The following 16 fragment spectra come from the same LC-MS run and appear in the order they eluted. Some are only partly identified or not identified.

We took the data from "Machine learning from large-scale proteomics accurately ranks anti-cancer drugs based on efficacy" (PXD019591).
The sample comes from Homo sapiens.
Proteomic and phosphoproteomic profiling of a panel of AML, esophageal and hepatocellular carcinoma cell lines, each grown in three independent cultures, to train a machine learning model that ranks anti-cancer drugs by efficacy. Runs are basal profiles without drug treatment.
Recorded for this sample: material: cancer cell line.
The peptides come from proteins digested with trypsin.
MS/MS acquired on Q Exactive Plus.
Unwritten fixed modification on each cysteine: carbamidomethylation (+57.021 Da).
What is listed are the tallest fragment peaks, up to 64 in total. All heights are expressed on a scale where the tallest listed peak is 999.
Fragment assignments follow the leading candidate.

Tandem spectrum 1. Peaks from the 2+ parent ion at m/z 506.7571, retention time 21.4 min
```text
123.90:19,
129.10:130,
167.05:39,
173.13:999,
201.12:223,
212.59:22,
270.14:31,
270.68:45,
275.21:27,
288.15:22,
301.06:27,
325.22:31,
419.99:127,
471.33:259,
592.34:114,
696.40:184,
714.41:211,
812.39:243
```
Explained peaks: 275.21 y2 | 471.33 y4 | 812.39 y7 | 201.12 b2 | 288.15 b3 | 129.10 y1-18 | 270.68 y5-98^2 | 714.41 y7-98 | 270.14 b3-18 | 173.13 a2 | 325.22 internal PVK
Candidate: SLSSS[Phospho]PVKK, very likely, 95%
Mods: phosphorylation on S5
Calculated monoisotopic mass: 1011.5002 Da
Precursor error: -0.5 ppm
Residues the ladder does not order: S1-L2, S4-S5, P6-V7

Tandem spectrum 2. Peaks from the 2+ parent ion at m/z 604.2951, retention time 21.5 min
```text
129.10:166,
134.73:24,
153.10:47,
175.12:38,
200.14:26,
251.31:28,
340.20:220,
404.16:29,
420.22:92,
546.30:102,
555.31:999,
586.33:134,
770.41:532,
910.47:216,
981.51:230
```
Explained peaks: 175.12 y1 | 586.33 y5 | 770.41 y7 | 200.14 b2 | 420.22 y8-98^2 | 910.47 y9-98 | 981.51 y10-98 | 340.20 b4-98 | 555.31 parent-98^2
Candidate: KAAS[Phospho]PSPQSVR, near certain, 99%
Mods: phosphorylation on S4
Calculated monoisotopic mass: 1206.5758 Da
Precursor error: -0.1 ppm
Residues the ladder does not order: K1-A2, A3-S4, P5-S6, P7-V10

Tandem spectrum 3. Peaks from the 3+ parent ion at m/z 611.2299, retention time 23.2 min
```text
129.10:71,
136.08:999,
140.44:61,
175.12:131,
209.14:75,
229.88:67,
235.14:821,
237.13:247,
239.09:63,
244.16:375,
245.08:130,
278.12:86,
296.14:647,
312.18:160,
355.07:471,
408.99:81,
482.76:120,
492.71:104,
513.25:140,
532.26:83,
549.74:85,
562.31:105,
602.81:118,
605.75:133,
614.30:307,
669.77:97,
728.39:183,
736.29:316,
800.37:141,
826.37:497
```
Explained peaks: 175.12 y1 | 312.18 y2 | 513.25 y4 | 614.30 y5 | 800.37 y7 | 492.71 y9-98^2 | 736.29 y13-98^2 | 235.14 a2 | 245.08 internal DE | 136.08 immonium Y
Candidate: YVDEENS[Phospho]DGETSNHR, near certain, 99%
Mods: phosphorylation on S7
Calculated monoisotopic mass: 1830.6694 Da
Precursor error: -0.8 ppm
Residues the ladder does not order: Y1-D8, G9-E10, S12-N13

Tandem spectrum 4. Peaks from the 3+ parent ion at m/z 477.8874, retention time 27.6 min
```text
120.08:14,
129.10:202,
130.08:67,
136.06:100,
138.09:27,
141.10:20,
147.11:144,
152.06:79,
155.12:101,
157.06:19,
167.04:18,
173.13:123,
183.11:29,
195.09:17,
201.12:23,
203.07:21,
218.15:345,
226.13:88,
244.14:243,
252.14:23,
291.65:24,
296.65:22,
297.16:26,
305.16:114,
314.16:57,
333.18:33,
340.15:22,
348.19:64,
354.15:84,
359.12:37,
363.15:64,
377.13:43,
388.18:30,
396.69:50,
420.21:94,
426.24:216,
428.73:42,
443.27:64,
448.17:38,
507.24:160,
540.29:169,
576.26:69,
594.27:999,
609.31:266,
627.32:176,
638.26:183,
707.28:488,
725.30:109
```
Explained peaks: 147.11 y1 | 218.15 y2 | 333.18 y3 | 420.21 y4 | 507.24 y5 | 594.27 y6 | 244.14 b2 | 638.26 b5 | 725.30 b6 | 363.15 b6^2 | 129.10 y1-18 | 130.08 y1-17 | 201.12 y2-17 | 576.26 y6-18 | 226.13 b2-18 | 426.24 b4-98 | 540.29 b5-98 | 627.32 b6-98 | 707.28 b6-18 | 314.16 b6-98^2 | 354.15 b6-18^2 | 203.07 internal SD | 377.13 internal SSSD
Candidate: RSS[Phospho]LNSISSSDAK, likely, 70%; or RS[Phospho]SLNSISSSDAK, long shot, 30%

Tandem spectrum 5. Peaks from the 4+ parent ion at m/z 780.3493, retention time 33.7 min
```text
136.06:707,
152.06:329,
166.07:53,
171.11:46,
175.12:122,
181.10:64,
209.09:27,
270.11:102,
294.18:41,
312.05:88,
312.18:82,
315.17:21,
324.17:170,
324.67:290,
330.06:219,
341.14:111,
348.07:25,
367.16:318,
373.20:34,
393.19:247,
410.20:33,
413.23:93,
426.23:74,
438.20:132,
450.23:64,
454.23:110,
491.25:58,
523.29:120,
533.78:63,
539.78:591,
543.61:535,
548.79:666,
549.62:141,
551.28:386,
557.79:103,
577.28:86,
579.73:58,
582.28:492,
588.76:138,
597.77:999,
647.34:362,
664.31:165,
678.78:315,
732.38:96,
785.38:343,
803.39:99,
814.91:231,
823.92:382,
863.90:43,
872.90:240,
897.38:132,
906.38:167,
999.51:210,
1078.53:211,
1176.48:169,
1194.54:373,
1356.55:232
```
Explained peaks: 175.12 y1 | 312.18 y2 | 413.23 y3 | 647.34 y5 | 324.17 y5^2 | 1194.54 y10 | 597.77 y10^2 | 872.90 y16^2 | 582.28 y16^3 | 906.38 b17^2 | 315.17 y5-18^2 | 803.39 y7-98 | 999.51 y9-98 | 548.79 y10-98^2 | 588.76 y10-18^2 | 823.92 y16-98^2 | 863.90 y16-18^2 | 577.28 b5-18 | 664.31 b6-98 | 579.73 b10-18^2 | 1356.55 b12-18 | 678.78 b12-18^2 | 897.38 b17-18^2 | 270.11 internal PGD | 294.18 internal PPV | 341.14 internal PGDA | 367.16 internal PPGD | 438.20 internal PPGDA | 450.23 internal PTPPG | 454.23 internal PGDAL | 551.28 internal PPGDAL
Candidate: NSQKHS[Phospho]PTSEPTPPGDALPPVSS[Phospho]PHTHR, toss-up, 45%; or NS[Phospho]QKHSPTSEPTPPGDALPPVSS[Phospho]PHTHR, long shot, 15%; or NSQKHS[Phospho]PTSEPTPPGDALPPVS[Phospho]SPHTHR, long shot, 10%; or NSQKHSPTS[Phospho]EPTPPGDALPPVSS[Phospho]PHTHR, long shot, 5%

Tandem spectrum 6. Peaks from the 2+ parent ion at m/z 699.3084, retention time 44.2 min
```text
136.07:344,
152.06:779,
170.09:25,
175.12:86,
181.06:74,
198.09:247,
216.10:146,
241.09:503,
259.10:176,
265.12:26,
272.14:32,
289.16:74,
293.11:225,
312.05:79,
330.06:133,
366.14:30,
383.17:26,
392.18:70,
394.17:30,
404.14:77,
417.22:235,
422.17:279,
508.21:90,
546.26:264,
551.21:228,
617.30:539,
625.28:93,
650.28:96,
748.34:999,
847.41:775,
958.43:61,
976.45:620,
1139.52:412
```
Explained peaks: 175.12 y1 | 748.34 y6 | 847.41 y7 | 551.21 b4 | 650.28 b5
Candidate: Y[Phospho]LGHVEVEESR, very likely, 90%
Mods: phosphorylation on Y1
Calculated monoisotopic mass: 1396.6024 Da
Precursor error: -0.1 ppm
Residues the ladder does not order: Y1-H4, E6-S10

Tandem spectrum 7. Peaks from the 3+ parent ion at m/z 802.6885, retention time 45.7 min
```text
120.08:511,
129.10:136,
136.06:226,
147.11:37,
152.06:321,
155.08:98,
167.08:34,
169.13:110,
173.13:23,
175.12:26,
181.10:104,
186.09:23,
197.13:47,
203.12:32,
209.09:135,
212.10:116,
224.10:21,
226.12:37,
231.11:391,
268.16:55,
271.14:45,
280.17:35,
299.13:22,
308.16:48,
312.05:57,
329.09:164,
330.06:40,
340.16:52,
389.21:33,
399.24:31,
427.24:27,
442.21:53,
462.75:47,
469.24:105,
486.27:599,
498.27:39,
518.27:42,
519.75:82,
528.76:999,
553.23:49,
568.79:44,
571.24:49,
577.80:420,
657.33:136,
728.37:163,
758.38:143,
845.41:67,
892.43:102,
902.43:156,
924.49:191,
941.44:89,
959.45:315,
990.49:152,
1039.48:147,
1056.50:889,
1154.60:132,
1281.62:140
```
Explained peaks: 147.11 y1 | 389.21 y3 | 486.27 y4 | 758.38 y7 | 845.41 y8 | 902.43 y9 | 959.45 y10 | 1056.50 y11 | 528.76 y11^2 | 1281.62 y14 | 1039.48 y21^2 | 329.09 b2 | 129.10 y1-18 | 469.24 y4-17 | 519.75 y11-18^2 | 892.43 y19-98^2 | 990.49 y21-98^2 | 231.11 b2-98 | 427.24 b4-98 | 498.27 b5-98 | 155.08 internal PG | 169.13 internal PV-28 | 197.13 internal PV | 212.10 internal PN | 226.12 internal QP | 268.16 internal PVA | 299.13 internal PGGS | 340.16 internal QPN | 120.08 immonium F
Candidate: FT[Phospho]PVASKFS[Phospho]PGAPGGSGSQPNQK, very likely, 90%; or FT[Phospho]PVAS[Phospho]KFSPGAPGGSGSQPNQK, long shot, 5%
Mods: phosphorylation on T2 and phosphorylation on S9
Calculated monoisotopic mass: 2405.0454 Da
Precursor error: -0.7 ppm
Residues the ladder does not order: F1-T2, P3-S9, P10-A12, G17-Q19, N21-Q22

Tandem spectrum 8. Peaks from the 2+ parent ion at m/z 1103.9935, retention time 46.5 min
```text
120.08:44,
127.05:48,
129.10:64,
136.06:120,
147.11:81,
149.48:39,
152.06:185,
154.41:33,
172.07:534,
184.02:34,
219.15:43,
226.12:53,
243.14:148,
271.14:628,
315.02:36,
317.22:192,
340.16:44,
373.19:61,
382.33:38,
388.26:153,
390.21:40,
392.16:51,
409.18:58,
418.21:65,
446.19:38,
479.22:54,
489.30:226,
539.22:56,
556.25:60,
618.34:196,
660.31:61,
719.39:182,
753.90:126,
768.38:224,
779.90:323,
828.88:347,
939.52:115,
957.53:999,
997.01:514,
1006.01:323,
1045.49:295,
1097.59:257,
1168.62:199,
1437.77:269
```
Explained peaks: 147.11 y1 | 317.22 y3 | 388.26 y4 | 489.30 y5 | 618.34 y6 | 957.53 y9 | 768.38 y15^2 | 172.07 b2 | 271.14 b3 | 418.21 b4 | 129.10 y1-18 | 939.52 y9-18 | 1097.59 y11-98 | 1168.62 y12-98 | 1437.77 y15-98 | 719.39 y15-98^2 | 243.14 a3 | 390.21 a4 | 120.08 immonium F
Candidate: GNVFSS[Phospho]PTAAGT[Phospho]PNKETAGLK, very likely, 85%; or GNVFS[Phospho]SPTAAGT[Phospho]PNKETAGLK, long shot, 10%
Mods: phosphorylation on S6 and phosphorylation on T12
Calculated monoisotopic mass: 2205.9708 Da
Precursor error: +0.7 ppm
Residues the ladder does not order: G1-N2, S5-S6, P7-T12, P13-K15, G19-L20

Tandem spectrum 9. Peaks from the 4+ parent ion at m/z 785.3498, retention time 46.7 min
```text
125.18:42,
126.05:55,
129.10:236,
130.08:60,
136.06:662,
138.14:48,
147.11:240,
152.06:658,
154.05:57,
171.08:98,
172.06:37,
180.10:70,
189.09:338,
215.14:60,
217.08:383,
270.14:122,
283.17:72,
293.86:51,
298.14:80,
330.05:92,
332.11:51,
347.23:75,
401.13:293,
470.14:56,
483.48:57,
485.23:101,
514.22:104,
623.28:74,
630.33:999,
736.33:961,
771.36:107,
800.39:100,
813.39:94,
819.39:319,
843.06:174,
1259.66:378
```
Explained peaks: 147.11 y1 | 347.23 y3 | 1259.66 y11 | 630.33 y11^2 | 217.08 b2 | 332.11 b3 | 129.10 y1-18 | 130.08 y1-17 | 215.14 y4-17^2 | 401.13 b4-18 | 514.22 b5-18 | 189.09 a2 | 283.17 internal PGK
Candidate: SEDSIAGSGVEHST[Phospho]PDTEPGKEESWVSIK, long shot, 25%; or SEDSIAGSGVEHS[Phospho]TPDTEPGKEESWVSIK, long shot, 10%; or SEDS[Phospho]IAGSGVEHSTPDTEPGKEESWVSIK, long shot, 10%; or SEDSIAGS[Phospho]GVEHSTPDTEPGKEESWVSIK, long shot, 10%

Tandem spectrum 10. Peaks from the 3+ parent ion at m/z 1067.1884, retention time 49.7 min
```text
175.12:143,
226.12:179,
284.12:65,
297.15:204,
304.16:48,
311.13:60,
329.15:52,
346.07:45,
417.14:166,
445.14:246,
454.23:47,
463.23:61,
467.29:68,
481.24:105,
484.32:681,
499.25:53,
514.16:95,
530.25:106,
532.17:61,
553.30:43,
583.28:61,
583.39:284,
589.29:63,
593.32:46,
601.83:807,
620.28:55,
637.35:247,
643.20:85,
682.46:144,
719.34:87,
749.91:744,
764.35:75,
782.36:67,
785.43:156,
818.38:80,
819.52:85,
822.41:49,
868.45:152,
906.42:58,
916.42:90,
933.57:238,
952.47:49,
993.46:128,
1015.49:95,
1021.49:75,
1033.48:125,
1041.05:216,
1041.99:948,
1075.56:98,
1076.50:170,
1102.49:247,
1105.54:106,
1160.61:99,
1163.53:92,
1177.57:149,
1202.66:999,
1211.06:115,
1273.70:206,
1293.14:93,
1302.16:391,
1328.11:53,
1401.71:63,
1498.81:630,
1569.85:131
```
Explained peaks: 175.12 y1 | 484.32 y4 | 583.39 y5 | 682.46 y6 | 819.52 y7 | 933.57 y8 | 553.30 y10^2 | 1202.66 y11 | 601.83 y11^2 | 1273.70 y12 | 637.35 y12^2 | 1498.81 y14 | 749.91 y14^2 | 1569.85 y15 | 785.43 y15^2 | 1041.05 y20^2 | 499.25 b6 | 782.36 b9 | 952.47 b11 | 593.32 y11-17^2 | 1075.56 y21-98^2 | 1160.61 y23-98^2 | 1302.16 y26-98^2 | 297.15 b4-18 | 481.24 b6-18 | 764.35 b9-18 | 1021.49 b12-98 | 226.12 internal PQ | 284.12 internal PGE | 329.15 internal SGPS | 454.23 internal PGEGI | 583.28 internal PQSAQA | 620.28 internal PGDNHV
Candidate: VASGPSPGEGIS[Phospho]PQSAQAPQAPGDNHVVPVLR, very likely, 90%
Mods: phosphorylation on S12
Calculated monoisotopic mass: 3198.5459 Da
Precursor error: -0.8 ppm
Residues the ladder does not order: V1-S6, P7-E9, G10-I11, P13-Q17, P19-Q20, G23-D24, P29-L31

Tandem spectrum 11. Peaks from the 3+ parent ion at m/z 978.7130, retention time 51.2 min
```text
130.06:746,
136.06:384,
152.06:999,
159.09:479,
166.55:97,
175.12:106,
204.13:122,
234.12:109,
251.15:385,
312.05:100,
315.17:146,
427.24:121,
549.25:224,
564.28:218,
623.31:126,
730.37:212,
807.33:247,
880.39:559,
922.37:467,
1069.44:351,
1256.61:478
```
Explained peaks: 204.13 y2 | 549.25 y5 | 807.33 y7 | 922.37 y8 | 1069.44 y9 | 251.15 b2 | 315.17 y3-18 | 159.09 immonium W
Candidate: LHKTEDGGWEWS[Phospho]DDEFDEESEEGK, likely, 65%; or LHKT[Phospho]EDGGWEWSDDEFDEESEEGK, long shot, 25%

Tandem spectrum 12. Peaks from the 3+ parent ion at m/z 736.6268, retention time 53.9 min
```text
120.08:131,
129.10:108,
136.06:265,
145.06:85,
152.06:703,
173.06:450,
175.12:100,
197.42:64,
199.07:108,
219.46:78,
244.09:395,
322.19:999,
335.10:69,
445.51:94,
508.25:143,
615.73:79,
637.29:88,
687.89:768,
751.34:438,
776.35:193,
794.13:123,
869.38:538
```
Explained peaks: 175.12 y1 | 322.19 y2 | 508.25 y4 | 637.29 y5 | 751.34 y6 | 173.06 b2 | 244.09 b3 | 776.35 y13-98^2 | 869.38 y14-98^2 | 145.06 a2 | 120.08 immonium F
Candidate: DGAEWSRDS[Phospho]MEINEADFR, toss-up, 55%; or DGAEWS[Phospho]RDSMEINEADFR, toss-up, 45%

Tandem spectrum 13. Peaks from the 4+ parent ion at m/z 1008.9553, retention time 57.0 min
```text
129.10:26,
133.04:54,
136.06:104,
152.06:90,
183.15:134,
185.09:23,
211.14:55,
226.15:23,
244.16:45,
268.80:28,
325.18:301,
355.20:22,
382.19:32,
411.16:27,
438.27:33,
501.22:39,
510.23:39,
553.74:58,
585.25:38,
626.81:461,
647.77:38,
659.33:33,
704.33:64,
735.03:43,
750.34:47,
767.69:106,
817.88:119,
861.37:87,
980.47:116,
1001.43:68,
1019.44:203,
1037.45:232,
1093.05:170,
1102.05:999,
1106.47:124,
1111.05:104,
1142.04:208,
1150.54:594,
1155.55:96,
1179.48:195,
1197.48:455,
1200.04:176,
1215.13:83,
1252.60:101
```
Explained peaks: 244.16 y2 | 411.16 y3 | 382.19 y6^2 | 1200.04 y20^2 | 750.34 b7 | 1037.45 b10 | 1197.48 b11 | 647.77 b12^2 | 817.88 b15^2 | 129.10 y1-18 | 226.15 y2-18 | 861.37 b8-18 | 1019.44 b10-18 | 510.23 b10-18^2 | 1179.48 b11-18 | 325.18 internal PLN | 438.27 internal PLNL | 133.04 immonium C(cam)
Candidate: EGPTDHLESACPLNLPLQNNHTAADMYLS[Phospho]PVRS[Phospho]PK, toss-up, 50%; or EGPTDHLESACPLNLPLQNNHTAADMY[Phospho]LSPVRS[Phospho]PK, long shot, 25%; or EGPTDHLESACPLNLPLQNNHT[Phospho]AADMYLSPVRS[Phospho]PK, long shot, 10%

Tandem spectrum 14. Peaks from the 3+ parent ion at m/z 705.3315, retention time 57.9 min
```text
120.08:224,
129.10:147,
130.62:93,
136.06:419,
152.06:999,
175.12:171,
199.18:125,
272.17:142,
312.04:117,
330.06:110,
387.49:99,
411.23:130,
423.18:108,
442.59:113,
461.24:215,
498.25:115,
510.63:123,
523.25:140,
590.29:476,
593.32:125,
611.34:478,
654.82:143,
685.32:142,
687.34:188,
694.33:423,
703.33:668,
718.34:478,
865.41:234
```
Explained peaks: 175.12 y1 | 461.24 y4 | 590.29 y5 | 718.34 y6 | 865.41 y7 | 654.82 y12^2 | 703.33 y13^2 | 694.33 y13-18^2 | 411.23 b4-98 | 498.25 b5-98 | 611.34 b6-98 | 199.18 a2 | 120.08 immonium F
Candidate: LLS[Phospho]DSLPPSTGTFQEAQSR, toss-up, 60%; or LLSDS[Phospho]LPPSTGTFQEAQSR, long shot, 25%; or LLSDSLPPS[Phospho]TGTFQEAQSR, long shot, 5%

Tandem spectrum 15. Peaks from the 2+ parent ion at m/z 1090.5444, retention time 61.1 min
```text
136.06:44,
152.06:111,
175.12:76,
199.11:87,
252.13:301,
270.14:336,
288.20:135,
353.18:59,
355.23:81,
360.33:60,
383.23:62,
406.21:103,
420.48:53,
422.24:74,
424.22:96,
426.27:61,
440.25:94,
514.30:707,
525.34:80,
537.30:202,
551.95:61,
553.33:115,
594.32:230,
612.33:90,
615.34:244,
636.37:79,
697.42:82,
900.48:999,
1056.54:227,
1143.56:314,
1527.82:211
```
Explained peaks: 175.12 y1 | 288.20 y2 | 514.30 y4 | 615.34 y5 | 900.48 y8 | 270.14 b3 | 612.33 b7 | 1056.54 y10-98 | 1143.56 y11-98 | 1527.82 y15-98 | 252.13 b3-18 | 353.18 b4-18 | 424.22 b5-18 | 537.30 b6-18 | 594.32 b7-18 | 199.11 internal PT | 355.23 internal ALGI | 440.25 internal PTALG | 553.33 internal PTALGI
Candidate: TAPTALGITLSSS[Phospho]PTSTPELR, very likely, 85%; or TAPTALGITLSS[Phospho]SPTSTPELR, long shot, 10%
Mods: phosphorylation on S13
Calculated monoisotopic mass: 2179.0773 Da
Precursor error: -1.4 ppm
Residues the ladder does not order: T1-P3, T4-G7, I8-S13, P14-S16, P18-E19

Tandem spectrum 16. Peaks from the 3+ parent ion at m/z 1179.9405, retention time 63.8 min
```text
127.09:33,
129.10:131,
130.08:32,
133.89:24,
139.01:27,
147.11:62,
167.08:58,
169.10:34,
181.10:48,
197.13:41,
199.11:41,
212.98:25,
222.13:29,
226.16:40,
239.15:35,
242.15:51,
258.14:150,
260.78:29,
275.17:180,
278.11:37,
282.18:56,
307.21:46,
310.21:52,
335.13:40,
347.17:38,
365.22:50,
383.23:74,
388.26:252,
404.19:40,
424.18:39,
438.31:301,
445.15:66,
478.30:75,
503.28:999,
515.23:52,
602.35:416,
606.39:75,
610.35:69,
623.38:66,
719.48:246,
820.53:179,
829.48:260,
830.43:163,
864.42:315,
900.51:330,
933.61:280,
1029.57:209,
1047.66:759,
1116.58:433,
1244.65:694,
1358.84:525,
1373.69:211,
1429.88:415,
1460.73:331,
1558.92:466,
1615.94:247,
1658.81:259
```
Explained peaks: 147.11 y1 | 275.17 y2 | 388.26 y3 | 503.28 y4 | 602.35 y5 | 829.48 y7 | 900.51 y8 | 1029.57 y9 | 1116.58 y10 | 1244.65 y12 | 1373.69 y13 | 1460.73 y14 | 1658.81 y16 | 226.16 b2 | 438.31 b4 | 606.39 b6 | 719.48 b7 | 820.53 b8 | 933.61 b9 | 1047.66 b10 | 623.38 b12^2 | 1358.84 b13 | 1429.88 b14 | 1558.92 b15 | 1615.94 b16 | 129.10 y1-18 | 130.08 y1-17 | 258.14 y2-17 | 864.42 y17-98^2 | 307.21 b3-18 | 169.10 internal PA | 181.10 internal PT-18 | 197.13 internal PV | 199.11 internal PT | 242.15 internal LQ | 282.18 internal LPA | 310.21 internal PVL | 383.23 internal PALT | 478.30 internal PVLPA
Candidate: KPVLPALTINPTIAEGPS[Phospho]PTSEGASEANLVDLQK, near certain, 99%
Mods: phosphorylation on S18
Calculated monoisotopic mass: 3536.8015 Da
Precursor error: -0.5 ppm
Residues the ladder does not order: K1-P2, V3-L4, P5-A6, P11-T12, P17-S18, P19-T20, G23-A24, N28-L29